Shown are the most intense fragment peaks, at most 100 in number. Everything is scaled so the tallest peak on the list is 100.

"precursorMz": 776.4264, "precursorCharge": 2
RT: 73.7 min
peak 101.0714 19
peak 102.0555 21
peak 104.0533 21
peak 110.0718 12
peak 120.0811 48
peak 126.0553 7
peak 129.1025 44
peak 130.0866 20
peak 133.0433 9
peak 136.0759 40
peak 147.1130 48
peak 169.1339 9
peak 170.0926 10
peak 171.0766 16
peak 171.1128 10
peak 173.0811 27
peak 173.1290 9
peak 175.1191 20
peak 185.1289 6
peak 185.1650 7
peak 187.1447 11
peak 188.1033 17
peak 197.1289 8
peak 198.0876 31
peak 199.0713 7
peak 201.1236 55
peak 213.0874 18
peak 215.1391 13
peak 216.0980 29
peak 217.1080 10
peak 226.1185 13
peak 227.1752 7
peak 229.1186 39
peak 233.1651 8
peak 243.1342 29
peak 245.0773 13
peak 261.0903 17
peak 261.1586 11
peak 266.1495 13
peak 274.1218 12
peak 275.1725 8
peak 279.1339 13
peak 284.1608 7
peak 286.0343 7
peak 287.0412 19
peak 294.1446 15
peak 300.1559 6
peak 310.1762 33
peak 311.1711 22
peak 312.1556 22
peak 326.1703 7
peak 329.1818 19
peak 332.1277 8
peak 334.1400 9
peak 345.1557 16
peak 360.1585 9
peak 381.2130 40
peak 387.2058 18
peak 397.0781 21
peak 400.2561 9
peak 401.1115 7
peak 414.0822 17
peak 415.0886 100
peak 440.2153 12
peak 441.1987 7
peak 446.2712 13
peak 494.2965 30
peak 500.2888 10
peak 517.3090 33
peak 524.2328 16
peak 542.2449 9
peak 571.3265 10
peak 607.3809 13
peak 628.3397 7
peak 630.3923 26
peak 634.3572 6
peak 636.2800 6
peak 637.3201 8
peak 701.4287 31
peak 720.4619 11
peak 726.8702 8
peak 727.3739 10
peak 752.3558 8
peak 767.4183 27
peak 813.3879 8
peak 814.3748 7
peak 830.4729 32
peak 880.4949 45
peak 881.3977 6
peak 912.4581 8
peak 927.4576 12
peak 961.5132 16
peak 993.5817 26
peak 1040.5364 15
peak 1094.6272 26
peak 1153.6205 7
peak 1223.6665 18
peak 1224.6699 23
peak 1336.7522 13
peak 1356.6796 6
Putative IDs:
1. QSLETIC[+57.0215]LLLAYK | 75%
2. QSIETIC[+57.0215]LLLAYK | 25%
These differ only by I and L, which have the same mass.
Neutral mass: 1550.838 Da
Fragment annotation (best match):
147.11,y1
310.18,y2
381.21,y3
494.30,y4
607.38,y5
720.46,y6
880.49,y7
993.58,y8
1094.63,y9
1223.67,y10
1336.75,y11
216.10,b2
329.18,b3
129.10,y1-H2O
130.09,y1-NH3
198.09,b2-H2O
199.07,b2-NH3
311.17,b3-H2O
312.16,b3-NH3
440.22,b4-H2O
441.20,b4-NH3
542.24,b5-NH3
814.37,b7-H2O
927.46,b8-H2O
1040.54,b9-H2O
1153.62,b10-H2O
1224.67,b11-H2O
101.07,a1
188.10,a2
767.42,p-H2O++
387.21,internal IC[+57.0215]L
500.29,internal IC[+57.0215]LL
102.06,immonium E
133.04,immonium C(cam)
136.08,immonium Y

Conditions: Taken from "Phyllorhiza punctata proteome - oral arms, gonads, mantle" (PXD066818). Sample details: organism: Phyllorhiza punctata; material: oral arms; setting: aquarium-maintained adults. The digestion used trypsin. Instrument = Q Exactive HF.